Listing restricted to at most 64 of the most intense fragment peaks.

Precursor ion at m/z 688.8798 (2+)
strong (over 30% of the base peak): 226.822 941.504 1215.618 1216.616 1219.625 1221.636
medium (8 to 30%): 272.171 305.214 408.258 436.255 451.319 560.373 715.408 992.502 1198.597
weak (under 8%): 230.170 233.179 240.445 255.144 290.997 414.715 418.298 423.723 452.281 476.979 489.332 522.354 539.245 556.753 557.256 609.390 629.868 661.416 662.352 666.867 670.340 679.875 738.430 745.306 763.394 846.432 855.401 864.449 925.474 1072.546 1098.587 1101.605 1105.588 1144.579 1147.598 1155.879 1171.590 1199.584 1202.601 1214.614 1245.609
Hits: {"[TMTpro]-MPETTQIPR": 0.99}
PTMs: a TMTpro tag on the N-terminus | Formula: C53[13C]7H102N14[15N]2O18S | Theoretical neutral mass: 1375.7454 Da | Error: -0.3 ppm | Cleavages seen: 6 of 8 | Protein: Flagellar basal-body rod protein FlgF (B9G79_15720, A0A1Z3NBV5) | Protein positions: 52-60 | Organism: Bdellovibrio bacteriovorus | Precursor neutral mass: 1375.745 Da | Order not fixed by the main ion series: P2-E3, P8-R9
Peak annotations: 941.50 is y8; 436.26 is b1; 272.17 is y2; 305.21 is tag ion; 408.26 is a1; 715.41 is y6; 992.50 is b6; 557.26 is int. PETTQ; 255.14 is y2-17; 670.34 is int. PETTQI; 679.88 is prec-18^2; 763.39 is b4; 662.35 is b3; 864.45 is b5; 1105.59 is b7; 846.43 is b5-18

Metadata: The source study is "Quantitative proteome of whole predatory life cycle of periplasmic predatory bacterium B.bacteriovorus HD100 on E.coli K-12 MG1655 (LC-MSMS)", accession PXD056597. The sample was taken from Bdellovibrio bacteriovorus HD100. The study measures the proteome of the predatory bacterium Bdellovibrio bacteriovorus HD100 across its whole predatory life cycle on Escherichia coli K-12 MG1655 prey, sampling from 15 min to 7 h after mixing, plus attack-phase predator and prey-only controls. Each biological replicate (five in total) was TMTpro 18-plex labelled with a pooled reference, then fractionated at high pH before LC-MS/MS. Cell pellets boiled in SDS/DTT, SP3 cleanup, trypsin digestion, TMTpro 18-plex labelling with pooled reference, high-pH reversed-phase prefractionation into 9 pools, nano-LC C18 DDA on Orbitrap with HCD. Sample details: strain: HD100 and K-12 MG1655; material: cell pellet; genotype: wild type; medium: Ca/HEPES buffer. Enzyme: trypsin. Analysis was carried out on Orbitrap Fusion Lumos.